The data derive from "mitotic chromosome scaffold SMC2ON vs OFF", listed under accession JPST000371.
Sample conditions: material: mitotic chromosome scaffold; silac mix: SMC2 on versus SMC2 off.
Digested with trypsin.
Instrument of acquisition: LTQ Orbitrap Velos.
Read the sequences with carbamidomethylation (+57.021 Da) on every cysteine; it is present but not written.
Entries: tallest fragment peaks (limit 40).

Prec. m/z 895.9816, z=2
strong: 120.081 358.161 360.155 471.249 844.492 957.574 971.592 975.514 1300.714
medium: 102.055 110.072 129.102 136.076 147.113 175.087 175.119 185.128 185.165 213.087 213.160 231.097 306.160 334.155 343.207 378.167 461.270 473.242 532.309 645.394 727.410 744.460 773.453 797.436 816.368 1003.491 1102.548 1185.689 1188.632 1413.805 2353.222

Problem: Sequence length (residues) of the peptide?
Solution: Length: 16 residues.

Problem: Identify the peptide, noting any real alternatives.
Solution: ETFLDDVNLVLANSIK [firm]

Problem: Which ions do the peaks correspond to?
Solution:
102.055	a1+
120.081	immonium F
129.102	y1-H2O+
147.113	y1+
185.128	int. LA
185.165	int. LV-CO
213.087	b2-H2O+
213.160	int. LV
231.097	b2+
360.155	b3-H2O+
378.167	b3+
461.270	y4+
473.242	b4-H2O+
532.309	y5+
645.394	y6+
744.460	y7+
971.592	y9+
1185.689	y11+
1300.714	y12+
1413.805	y13+

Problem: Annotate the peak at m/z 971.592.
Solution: m/z 971.592 is y9+: the last 9 residues (NLVLANSIK), charge 1+.

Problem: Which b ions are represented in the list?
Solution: b2 and b3.

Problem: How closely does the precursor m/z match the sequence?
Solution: Using the theoretical m/z of 895.9804, one obtains an error of +1.4 ppm.

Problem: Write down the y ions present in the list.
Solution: y1, y4, y5, y6, y7, y9, y11, y12 and y13.